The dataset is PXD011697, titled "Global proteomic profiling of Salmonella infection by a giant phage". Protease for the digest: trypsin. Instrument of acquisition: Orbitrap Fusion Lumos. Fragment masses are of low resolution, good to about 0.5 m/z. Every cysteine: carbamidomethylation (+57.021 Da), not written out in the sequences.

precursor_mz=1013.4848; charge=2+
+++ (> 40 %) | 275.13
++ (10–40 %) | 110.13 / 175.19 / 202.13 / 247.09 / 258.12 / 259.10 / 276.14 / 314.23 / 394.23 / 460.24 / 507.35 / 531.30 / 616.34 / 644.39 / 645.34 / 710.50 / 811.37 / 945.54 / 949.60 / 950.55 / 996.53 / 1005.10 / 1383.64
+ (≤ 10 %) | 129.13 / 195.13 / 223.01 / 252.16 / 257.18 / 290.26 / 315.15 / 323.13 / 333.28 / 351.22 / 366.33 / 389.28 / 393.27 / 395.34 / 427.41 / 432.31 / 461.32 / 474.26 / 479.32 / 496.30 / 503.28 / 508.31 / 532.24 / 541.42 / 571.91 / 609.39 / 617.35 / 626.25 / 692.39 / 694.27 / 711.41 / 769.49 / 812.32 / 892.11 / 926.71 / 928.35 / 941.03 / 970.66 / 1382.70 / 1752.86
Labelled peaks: 175.19 is y1 | 247.09 is a2 | 257.18 is b2-H2O | 275.13 is b2 | 290.26 is y2 | 314.23 is b3-H2O | 389.28 is b4 | 427.41 is y3 | 432.31 is a5 | 460.24 is b5 | 503.28 is a6 | 531.30 is b6 | 616.34 is a7 | 626.25 is b7-H2O | 644.39 is b7 | 645.34 is b7+i | 692.39 is y5-H2O | 710.50 is y5 | 711.41 is y5+i | 811.37 is y6 | 1382.70 is y12
Best hit: HHGGAALPSSSVNTPWHDR
Certainty: high
Elemental formula: C87H128N30O27
Mass error: -0.7 ppm
Intensity explained: 45%
Bonds covered: 10 of 18
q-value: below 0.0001
Neutral mass: 2024.955 Da
Order not shown by the fragments: P8-N13, P15-W16